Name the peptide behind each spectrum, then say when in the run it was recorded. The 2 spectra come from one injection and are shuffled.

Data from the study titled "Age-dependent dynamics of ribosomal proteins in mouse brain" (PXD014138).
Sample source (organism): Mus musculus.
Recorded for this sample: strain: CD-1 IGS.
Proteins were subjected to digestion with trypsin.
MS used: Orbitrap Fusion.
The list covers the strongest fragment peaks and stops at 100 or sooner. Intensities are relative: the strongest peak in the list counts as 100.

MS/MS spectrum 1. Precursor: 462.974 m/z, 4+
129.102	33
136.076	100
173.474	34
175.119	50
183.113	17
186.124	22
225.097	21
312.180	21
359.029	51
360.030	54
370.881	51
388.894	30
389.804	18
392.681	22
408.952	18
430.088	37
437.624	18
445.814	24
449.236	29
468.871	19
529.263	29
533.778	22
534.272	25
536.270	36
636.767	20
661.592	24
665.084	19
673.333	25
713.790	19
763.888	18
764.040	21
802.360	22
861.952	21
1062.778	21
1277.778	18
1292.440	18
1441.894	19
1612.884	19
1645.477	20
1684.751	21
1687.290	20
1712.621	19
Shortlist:
  GKEVDYQNLEHSHHR, 0.99
Fragment assignments: 136.076 immonium Y | 175.119 y1 | 186.124 b2 | 312.180 y2 | 392.681 y6-H2O++ | 449.236 y3 | 529.263 b5 | 536.270 y4 | 673.333 y5 | 802.360 y6
tR = 28.9 min

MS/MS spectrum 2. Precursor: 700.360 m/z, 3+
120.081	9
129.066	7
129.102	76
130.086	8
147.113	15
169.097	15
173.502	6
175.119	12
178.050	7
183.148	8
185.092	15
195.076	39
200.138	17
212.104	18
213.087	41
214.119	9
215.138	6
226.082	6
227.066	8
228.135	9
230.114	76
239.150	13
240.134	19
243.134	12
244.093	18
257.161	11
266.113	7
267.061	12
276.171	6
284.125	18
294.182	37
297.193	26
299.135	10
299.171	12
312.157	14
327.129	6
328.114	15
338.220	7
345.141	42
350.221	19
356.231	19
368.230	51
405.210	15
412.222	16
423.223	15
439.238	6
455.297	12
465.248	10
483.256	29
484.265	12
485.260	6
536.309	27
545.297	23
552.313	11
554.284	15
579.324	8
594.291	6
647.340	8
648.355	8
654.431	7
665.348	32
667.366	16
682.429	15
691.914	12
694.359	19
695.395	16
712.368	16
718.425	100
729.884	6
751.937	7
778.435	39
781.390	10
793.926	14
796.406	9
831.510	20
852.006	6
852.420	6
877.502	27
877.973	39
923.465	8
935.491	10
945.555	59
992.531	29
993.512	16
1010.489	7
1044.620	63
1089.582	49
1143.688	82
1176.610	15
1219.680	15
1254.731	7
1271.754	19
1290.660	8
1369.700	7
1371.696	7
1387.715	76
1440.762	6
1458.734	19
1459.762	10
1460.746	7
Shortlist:
  TQDPAKAPNSPDVLEIEFK, 0.99
Fragment assignments: 120.081 immonium F | 129.102 y1-H2O | 130.086 y1-NH3 | 147.113 y1 | 169.097 int. PA | 185.092 int. SP | 200.138 int. AK | 212.104 b2-H2O | 213.087 b2-NH3 | 215.138 int. LE-CO | 230.114 b2 | 243.134 int. LE | 244.093 int. QD | 276.171 y2-H2O | 284.125 int. DPA | 294.182 y2 | 297.193 int. PAK | 299.135 int. PNS | 312.157 b6-H2O++ | 327.129 b3-H2O | 328.114 b3-NH3 | 345.141 b3 | 368.230 int. PAKA | 405.210 b8++ | 412.222 int. DPAK | 423.223 y3 | 485.260 int. LEIE | 536.309 y4 | 545.297 y9++ | 554.284 b11++ | 579.324 int. PAKAPN | 647.340 y5-H2O | 665.348 y5 | 667.366 int. PDVLEI | 694.359 y12++ | 712.368 b7 | 729.884 y13++ | 778.435 y6 | 793.926 y14++ | 877.502 y7 | 877.973 y16++ | 923.465 b9 | 935.491 y17++ | 992.531 y8 | 1010.489 b10 | 1089.582 y9 | 1176.610 y10 | 1290.660 y11 | 1369.700 y12-H2O | 1387.715 y12 | 1458.734 y13
tR = 60.1 min